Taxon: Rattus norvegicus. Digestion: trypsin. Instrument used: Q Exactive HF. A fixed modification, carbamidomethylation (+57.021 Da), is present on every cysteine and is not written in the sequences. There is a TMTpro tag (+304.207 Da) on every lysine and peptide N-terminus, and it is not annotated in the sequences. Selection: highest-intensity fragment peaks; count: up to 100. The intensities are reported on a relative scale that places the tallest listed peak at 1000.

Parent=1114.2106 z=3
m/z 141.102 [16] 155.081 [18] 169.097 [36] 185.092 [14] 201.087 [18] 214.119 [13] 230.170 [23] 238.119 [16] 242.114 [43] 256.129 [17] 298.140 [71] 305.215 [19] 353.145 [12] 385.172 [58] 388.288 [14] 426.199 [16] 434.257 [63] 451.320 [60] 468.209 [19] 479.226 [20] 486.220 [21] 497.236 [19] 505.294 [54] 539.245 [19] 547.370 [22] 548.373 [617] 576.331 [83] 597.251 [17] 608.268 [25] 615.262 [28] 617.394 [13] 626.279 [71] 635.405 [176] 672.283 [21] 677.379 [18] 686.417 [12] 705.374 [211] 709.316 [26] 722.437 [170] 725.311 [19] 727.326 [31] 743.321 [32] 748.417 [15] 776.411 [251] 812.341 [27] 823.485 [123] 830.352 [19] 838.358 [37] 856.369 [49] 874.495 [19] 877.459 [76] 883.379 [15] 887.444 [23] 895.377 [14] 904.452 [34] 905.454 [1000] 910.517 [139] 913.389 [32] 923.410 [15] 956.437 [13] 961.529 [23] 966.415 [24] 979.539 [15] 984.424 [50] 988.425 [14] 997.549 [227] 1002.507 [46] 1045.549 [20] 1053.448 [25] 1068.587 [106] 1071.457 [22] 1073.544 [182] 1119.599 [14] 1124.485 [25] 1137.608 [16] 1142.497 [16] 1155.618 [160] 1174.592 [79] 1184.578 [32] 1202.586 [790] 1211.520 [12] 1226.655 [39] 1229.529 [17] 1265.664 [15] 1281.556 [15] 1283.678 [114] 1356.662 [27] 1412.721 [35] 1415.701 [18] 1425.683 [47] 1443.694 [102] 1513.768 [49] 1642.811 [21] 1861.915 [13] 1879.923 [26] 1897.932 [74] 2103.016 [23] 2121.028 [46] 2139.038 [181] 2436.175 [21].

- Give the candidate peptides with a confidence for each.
  EAAEAEPAEPGSPSAETEGASASSTSSPK (0.99)

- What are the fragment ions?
  - 141.10: internal PA-CO
- 155.08: internal PG
- 169.10: internal PA
- 185.09: internal SP
- 201.09: internal AE
- 238.12: internal PSA-H2O
- 242.11: internal PGS
- 256.13: internal PSA
- 298.14: internal AEP
- 305.22: cleaved tag
- 385.17: internal PSAE
- 426.20: internal PGSPS
- 434.26: b1
- 451.32: y1
- 486.22: internal PSAET
- 497.24: internal PGSPSA
- 505.29: b2
- 539.25: internal PAEPGS
- 548.37: y2
- 576.33: b3
- 615.26: internal PSAETE
- 617.39: y3-H2O
- 635.41: y3
- 677.38: a4
- 705.37: b4
- 722.44: y4
- 748.42: a5
- 776.41: b5
- 823.49: y5
- 877.46: a6
- 887.44: b6-H2O
- 905.45: b6
- 910.52: y6
- 979.54: y7-H2O
- 997.55: y7
- 1002.51: b7
- 1045.55: a8
- 1068.59: y8
- 1073.54: b8
- 1137.61: y9-H2O
- 1155.62: y9
- 1174.59: a9
- 1184.58: b9-H2O
- 1202.59: b9
- 1226.66: y10
- 1265.66: y11-H2O
- 1283.68: y11
- 1356.66: b11
- 1412.72: y12
- 1415.70: a12
- 1425.68: b12-H2O
- 1443.69: b12
- 1513.77: y13
- 1642.81: y14
- 1879.92: y17-H2O
- 1897.93: y17
- 2121.03: y20-H2O
- 2139.04: y20
- 2436.18: y23